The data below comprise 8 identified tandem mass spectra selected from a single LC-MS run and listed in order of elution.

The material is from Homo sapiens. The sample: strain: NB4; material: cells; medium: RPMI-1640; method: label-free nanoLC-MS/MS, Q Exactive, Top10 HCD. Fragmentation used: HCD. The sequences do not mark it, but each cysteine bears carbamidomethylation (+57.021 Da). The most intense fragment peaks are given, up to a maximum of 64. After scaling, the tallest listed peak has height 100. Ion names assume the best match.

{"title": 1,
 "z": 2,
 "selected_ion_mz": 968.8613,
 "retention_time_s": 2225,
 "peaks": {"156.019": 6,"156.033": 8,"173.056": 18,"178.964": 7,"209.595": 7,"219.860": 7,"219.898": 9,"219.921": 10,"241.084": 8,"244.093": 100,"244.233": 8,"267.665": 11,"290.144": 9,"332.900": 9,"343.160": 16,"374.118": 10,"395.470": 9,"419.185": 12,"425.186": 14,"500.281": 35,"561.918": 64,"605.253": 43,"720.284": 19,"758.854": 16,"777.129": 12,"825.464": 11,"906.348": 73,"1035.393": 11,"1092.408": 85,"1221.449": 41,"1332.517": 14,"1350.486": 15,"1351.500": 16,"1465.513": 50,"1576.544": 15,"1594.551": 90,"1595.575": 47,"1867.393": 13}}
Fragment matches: 290.14 (y2 +RD) | 419.19 (y3 +E) | 605.25 (y5 +GE) | 720.28 (y6 +D) | 906.35 (y8 +GE) | 1035.39 (y9 +E) | 1092.41 (y10 +G) | 1221.45 (y11 +E) | 1350.49 (y12 +E) | 1465.51 (y13 +D) | 1594.55 (y14 +E) | 173.06 (b2 +DG) | 244.09 (b3 +A) | 343.16 (b4 +V) | 1576.54 (y14-H2O) | 374.12 (int EDE) | 1351.50 (y12 M+1)
Best hit: DGAVEDEEGEGEDGEERD
Reliability: 99%
Modified residues: none; Taxon: Homo sapiens; Neutral mass: 1935.708 Da

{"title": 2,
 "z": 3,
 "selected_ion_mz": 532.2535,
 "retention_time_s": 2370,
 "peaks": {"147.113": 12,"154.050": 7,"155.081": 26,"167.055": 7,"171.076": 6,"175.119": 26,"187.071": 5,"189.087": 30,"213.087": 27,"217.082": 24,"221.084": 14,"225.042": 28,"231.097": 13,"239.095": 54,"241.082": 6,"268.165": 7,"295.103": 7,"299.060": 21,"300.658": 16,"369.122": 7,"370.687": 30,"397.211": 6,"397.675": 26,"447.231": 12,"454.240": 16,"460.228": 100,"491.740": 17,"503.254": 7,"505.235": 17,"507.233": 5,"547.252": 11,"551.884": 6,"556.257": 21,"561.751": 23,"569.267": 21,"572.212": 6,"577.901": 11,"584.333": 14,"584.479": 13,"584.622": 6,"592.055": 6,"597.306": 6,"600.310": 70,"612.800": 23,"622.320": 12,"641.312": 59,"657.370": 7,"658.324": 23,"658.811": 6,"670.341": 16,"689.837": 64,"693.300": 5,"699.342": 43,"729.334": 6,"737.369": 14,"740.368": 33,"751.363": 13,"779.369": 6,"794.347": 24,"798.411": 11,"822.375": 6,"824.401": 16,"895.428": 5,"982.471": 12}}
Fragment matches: 175.12 (y1 +R) | 503.25 (y4 +NVD) | 600.31 (y5 +P) | 300.66 (y5^2+) | 737.37 (y6 +H) | 824.40 (y7 +S) | 982.47 (y9 +SA) | 491.74 (y9^2+) | 556.26 (y10^2+ +E) | 612.80 (y11^2+ +L) | 641.31 (y12^2+ +G) | 689.84 (y13^2+ +P) | 460.23 (y13^3+) | 217.08 (b2 +SE) | 547.25 (y10-H2O^2+) | 189.09 (a2) | 268.17 (int PGL) | 397.21 (int EPGL)
Best hit: SEPGLESASHPNVDR
Reliability: 99%
Modified residues: none; Taxon: Homo sapiens; Neutral mass: 1593.739 Da

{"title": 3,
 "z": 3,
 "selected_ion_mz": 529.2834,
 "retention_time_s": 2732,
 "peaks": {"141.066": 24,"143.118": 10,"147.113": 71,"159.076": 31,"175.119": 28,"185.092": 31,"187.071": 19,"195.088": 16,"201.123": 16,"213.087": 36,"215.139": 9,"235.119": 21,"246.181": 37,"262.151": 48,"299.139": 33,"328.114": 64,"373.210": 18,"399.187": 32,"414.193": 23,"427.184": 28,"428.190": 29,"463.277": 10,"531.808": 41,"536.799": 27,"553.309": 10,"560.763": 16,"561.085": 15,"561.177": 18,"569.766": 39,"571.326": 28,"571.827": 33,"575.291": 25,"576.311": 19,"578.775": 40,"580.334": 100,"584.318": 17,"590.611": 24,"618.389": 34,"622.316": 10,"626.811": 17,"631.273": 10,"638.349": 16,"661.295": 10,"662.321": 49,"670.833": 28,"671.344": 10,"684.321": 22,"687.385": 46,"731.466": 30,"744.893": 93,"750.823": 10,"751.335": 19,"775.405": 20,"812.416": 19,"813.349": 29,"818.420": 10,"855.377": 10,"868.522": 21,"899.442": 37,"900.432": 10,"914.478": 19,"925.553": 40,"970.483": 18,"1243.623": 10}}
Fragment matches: 147.11 (y1 +K) | 246.18 (y2 +V) | 618.39 (y6) | 731.47 (y7 +I) | 868.52 (y8 +H) | 925.55 (y9 +G) | 463.28 (y9^2+) | 531.81 (y10^2+ +H) | 580.33 (y11^2+ +P) | 687.39 (y13^2+ +DV) | 744.89 (y14^2+ +D) | 213.09 (b2 +PD) | 328.11 (b3 +D) | 427.18 (b4 +V) | 661.30 (b6 +PH) | 855.38 (b8 +GH) | 428.19 (b8^2+) | 578.78 (b11^2+ +ITS) | 670.83 (b13^2+ +LA) | 571.33 (y11-H2O^2+) | 571.83 (y11-NH3^2+) | 569.77 (b11-H2O^2+) | 185.09 (a2) | 399.19 (a4) | 195.09 (int HG) | 201.12 (int SL) | 215.14 (int IT) | 235.12 (int PH) | 373.21 (int TSLA)
Best hit: PDDVPHGHITSLAVK
Reliability: 99%
Modified residues: none; Neutral mass: 1584.828 Da

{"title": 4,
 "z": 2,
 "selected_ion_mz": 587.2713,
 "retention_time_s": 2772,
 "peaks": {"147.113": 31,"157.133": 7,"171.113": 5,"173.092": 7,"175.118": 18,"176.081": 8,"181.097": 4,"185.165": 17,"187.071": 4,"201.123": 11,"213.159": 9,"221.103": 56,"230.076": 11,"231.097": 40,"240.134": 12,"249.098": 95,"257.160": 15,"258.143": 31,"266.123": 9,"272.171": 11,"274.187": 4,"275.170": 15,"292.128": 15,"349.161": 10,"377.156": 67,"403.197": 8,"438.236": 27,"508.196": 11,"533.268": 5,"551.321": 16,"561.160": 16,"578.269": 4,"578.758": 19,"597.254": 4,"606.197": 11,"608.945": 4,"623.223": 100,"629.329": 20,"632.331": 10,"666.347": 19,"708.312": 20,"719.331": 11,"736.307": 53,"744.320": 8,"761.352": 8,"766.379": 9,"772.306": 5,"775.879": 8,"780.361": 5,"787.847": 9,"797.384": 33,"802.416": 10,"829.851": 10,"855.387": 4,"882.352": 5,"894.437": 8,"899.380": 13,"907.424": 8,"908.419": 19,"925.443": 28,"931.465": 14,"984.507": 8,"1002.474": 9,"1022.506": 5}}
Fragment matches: 147.11 (y1 +K) | 275.17 (y2 +Q) | 438.24 (y3 +Y) | 551.32 (y4 +I) | 666.35 (y5 +D) | 797.38 (y6 +M) | 925.44 (y7 +Q) | 249.10 (b2 +[-17.0265]-QH) | 377.16 (b3 +Q) | 508.20 (b4 +M) | 623.22 (b5 +D) | 736.31 (b6 +I) | 257.16 (y2-H2O) | 258.14 (y2-NH3) | 780.36 (y6-NH3) | 908.42 (y7-NH3) | 606.20 (b5-NH3) | 882.35 (b7-NH3) | 221.10 (a2) | 349.16 (a3) | 708.31 (a6) | 578.27 (precursor-H2O^2+) | 578.76 (precursor-NH3^2+) | 266.12 (int HQ) | 292.13 (int YQ)
Best hit: [-17.0265]-QHQMDIYQK
Reliability: 99%
Modified residues: cyclisation to pyroglutamate on the N-terminus; Taxon: Homo sapiens; Neutral mass: 1172.528 Da

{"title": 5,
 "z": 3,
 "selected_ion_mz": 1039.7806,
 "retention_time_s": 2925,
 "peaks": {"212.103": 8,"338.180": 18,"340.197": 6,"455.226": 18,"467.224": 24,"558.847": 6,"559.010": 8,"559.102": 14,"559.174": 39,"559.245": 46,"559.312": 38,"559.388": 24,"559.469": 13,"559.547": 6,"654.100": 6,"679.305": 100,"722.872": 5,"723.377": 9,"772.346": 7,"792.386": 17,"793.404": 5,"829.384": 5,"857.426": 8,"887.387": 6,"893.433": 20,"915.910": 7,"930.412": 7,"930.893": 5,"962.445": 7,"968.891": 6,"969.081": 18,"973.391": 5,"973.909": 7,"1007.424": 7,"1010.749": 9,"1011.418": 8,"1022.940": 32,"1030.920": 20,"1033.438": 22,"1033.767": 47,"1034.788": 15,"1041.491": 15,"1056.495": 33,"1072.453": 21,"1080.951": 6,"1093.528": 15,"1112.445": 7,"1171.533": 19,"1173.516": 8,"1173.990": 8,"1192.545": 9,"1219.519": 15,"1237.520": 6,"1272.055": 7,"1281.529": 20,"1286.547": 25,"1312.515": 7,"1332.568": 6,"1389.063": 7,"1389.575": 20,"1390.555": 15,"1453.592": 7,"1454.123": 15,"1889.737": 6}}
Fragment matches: 338.18 (y2 +YR) | 467.22 (y3 +E) | 679.31 (y5 +PD) | 792.39 (y6 +I) | 893.43 (y7 +T) | 1056.50 (y8 +Y) | 1171.53 (y9 +D) | 1286.55 (y10 +D) | 829.38 (y13^2+ +ENK) | 930.41 (y15^2+ +SD) | 1022.94 (y17^2+ +GQ) | 1237.52 (y21^2+) | 1389.06 (y24^2+ +DTS) | 969.08 (y25^3+ +K) | 212.10 (b2 +PN) | 340.20 (b3 +K) | 455.23 (b4 +D) | 772.35 (b7 +TSE) | 1072.45 (b10 +NAD) | 973.39 (b18^2+) | 1030.92 (b19^2+ +D) | 1112.45 (b20^2+ +Y) | 1219.52 (b22^2+ +TI) | 1033.44 (precursor-H2O^3+) | 1033.77 (precursor-NH3^3+) | 1389.58 (y24^2+ M+1)
Best hit: PNKDTSENADGQSDENKDDYTIPDEYR as its M+1 isotope
Reliability: 90%
Modified residues: none; Taxon: Homo sapiens; Neutral mass: 3116.320 Da (M+1 peak)

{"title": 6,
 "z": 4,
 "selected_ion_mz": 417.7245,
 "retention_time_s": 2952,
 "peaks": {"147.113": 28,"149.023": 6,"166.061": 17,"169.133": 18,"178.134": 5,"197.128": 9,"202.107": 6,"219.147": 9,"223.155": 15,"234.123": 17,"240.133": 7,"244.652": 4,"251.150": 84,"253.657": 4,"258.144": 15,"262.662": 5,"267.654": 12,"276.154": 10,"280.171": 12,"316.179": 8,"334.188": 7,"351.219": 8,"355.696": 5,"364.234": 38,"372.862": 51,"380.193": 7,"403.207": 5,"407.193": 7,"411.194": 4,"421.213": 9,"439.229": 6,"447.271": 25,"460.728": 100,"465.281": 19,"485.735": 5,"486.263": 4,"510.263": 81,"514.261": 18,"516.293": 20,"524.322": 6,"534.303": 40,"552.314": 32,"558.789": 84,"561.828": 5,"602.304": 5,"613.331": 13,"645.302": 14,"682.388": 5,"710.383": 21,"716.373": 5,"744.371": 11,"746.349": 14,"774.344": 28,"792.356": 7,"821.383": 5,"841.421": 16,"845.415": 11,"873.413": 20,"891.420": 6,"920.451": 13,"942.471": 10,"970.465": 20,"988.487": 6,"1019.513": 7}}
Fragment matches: 147.11 (y1 +K) | 276.15 (y2 +E) | 407.19 (y3 +M) | 821.38 (y6 +REE) | 411.19 (y6^2+) | 920.45 (y7 +V) | 460.73 (y7^2+) | 1019.51 (y8 +V) | 510.26 (y8^2+) | 558.79 (y9^2+ +P) | 372.86 (y9^3+) | 602.30 (y10^2+ +S) | 251.15 (b2 +IH) | 364.23 (b3 +L) | 465.28 (b4 +T) | 552.31 (b5 +S) | 258.14 (y2-H2O) | 447.27 (b4-H2O) | 534.30 (b5-H2O) | 267.65 (b5-H2O^2+) | 316.18 (b6-H2O^2+) | 223.16 (a2) | 524.32 (a5) | 169.13 (int PV-CO) | 197.13 (int PV) | 439.23 (int HLTS) | 514.26 (int VREE) | 710.38 (int PVVREE)
Best hit: IHLTSPVVREEMEK
Reliability: 99%
Modified residues: none; Taxon: Homo sapiens; Neutral mass: 1666.869 Da

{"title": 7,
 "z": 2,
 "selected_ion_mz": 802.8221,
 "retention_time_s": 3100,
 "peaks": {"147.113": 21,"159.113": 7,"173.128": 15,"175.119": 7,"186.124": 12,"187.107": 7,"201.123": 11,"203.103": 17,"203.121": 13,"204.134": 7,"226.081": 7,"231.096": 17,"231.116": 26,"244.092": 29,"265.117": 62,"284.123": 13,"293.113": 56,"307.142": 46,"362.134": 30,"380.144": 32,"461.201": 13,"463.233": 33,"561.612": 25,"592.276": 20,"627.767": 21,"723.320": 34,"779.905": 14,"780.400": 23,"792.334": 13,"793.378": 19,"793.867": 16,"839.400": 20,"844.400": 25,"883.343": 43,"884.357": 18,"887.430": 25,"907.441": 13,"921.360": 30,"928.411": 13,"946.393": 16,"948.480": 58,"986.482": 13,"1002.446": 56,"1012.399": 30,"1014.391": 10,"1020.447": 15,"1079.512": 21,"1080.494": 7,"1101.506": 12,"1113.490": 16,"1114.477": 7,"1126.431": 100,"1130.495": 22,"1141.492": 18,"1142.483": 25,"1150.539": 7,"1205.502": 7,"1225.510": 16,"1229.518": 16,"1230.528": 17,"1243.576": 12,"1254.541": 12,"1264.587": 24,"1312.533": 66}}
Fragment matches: 147.11 (y1 +K) | 307.14 (y2 +C) | 463.23 (y4 +GV) | 592.28 (y5 +E) | 723.32 (y6 +M) | 883.34 (y7 +C) | 1126.43 (y9 +NE) | 1225.51 (y10 +V) | 1312.53 (y11 +S) | 293.11 (b2 +YE) | 380.14 (b3 +S) | 362.13 (b3-H2O) | 461.20 (b4-H2O) | 265.12 (a2) | 159.11 (int SV-CO) | 187.11 (int SV) | 226.08 (int NE-H2O) | 244.09 (int NE)
Best hit: YESVNECMEGVCK
Reliability: 99%
Modified residues: only the fixed ones; Taxon: Homo sapiens; Neutral mass: 1603.630 Da

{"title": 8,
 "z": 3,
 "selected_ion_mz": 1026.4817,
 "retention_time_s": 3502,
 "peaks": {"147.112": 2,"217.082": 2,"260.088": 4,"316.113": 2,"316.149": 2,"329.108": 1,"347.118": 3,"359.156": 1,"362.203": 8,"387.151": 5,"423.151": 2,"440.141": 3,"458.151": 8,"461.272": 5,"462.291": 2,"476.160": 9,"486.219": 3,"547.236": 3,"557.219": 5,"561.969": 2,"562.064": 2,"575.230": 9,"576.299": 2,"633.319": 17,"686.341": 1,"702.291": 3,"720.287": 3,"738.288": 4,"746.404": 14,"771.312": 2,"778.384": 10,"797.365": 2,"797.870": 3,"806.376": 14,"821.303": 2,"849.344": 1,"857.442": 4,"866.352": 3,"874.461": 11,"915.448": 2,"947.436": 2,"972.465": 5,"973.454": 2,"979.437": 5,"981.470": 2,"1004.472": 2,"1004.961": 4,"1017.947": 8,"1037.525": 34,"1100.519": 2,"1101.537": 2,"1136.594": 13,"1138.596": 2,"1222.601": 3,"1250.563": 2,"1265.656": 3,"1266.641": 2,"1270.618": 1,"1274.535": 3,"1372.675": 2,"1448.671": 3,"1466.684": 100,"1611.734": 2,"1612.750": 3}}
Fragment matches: 147.11 (y1 +K) | 461.27 (y4 +VSQ) | 576.30 (y5 +D) | 633.32 (y6 +G) | 746.40 (y7 +L) | 874.46 (y8 +Q) | 1037.53 (y9 +Y) | 1136.59 (y10 +V) | 1611.73 (y15) | 806.38 (y15^2+) | 362.20 (b3 +TIF) | 857.44 (y8-NH3) | 797.87 (y15-NH3^2+) | 797.37 (b14-NH3^2+) | 217.08 (int SE) | 260.09 (int SGD) | 316.15 (int SEV) | 347.12 (int SGDS) | 359.16 (int GDVS) | 1612.75 (y15 M+1)
Best hit: TIFSLATNEM[+15.9949]WRSGDSEVYQLGDVSQK
Reliability: 90%
Modified residues: oxidation on M10; Taxon: Homo sapiens; Neutral mass: 3076.423 Da